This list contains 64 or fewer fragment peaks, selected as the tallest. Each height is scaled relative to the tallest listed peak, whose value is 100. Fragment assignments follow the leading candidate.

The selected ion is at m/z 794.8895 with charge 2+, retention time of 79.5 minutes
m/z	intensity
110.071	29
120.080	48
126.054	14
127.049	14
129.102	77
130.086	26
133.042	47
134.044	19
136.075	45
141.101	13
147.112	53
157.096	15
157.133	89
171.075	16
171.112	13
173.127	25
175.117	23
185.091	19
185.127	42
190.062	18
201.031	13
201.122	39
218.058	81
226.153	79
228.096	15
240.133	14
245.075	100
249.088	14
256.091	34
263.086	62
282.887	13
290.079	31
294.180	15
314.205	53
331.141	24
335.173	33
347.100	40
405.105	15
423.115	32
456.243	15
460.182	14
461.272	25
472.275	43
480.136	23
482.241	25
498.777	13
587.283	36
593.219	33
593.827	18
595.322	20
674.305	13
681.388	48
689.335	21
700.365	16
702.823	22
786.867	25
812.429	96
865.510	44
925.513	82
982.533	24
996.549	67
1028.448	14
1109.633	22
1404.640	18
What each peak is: 134.044 is y1; 263.086 is y2; 423.115 is y3; 480.136 is y4; 593.219 is y5; 1404.640 is y13; 702.823 is y13++; 185.127 is b2; 865.510 is b9; 996.549 is b10; 498.777 is b10++; 1109.633 is b11; 245.075 is y2-H2O; 405.105 is y3-H2O; 157.133 is a2; 331.141 is internal-IGC[+57.0215]; 347.100 is internal-GC[+57.0215]E; 456.243 is internal-PVTSA; 460.182 is internal-IGC[+57.0215]E; 587.283 is internal-PVTSAM; 133.042 is C(cam) immonium
Top hit: AIPKPVTSAMIGC[+57.0215]ED (99%)
Calculated monoisotopic mass: 1587.7637 Da; Precursor error: +0.5 ppm; Share of listed intensity explained: 37%; Cleavages seen: 7 of 14; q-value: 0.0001; Order not fixed by the main ion series: A1-I2, P3-A9

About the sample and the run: The sample material stems from Sparus aurata. The sample: material: skin mucus; treatment: hypoxia. Proteins were cut into peptides with trypsin. Recorded on Q Exactive.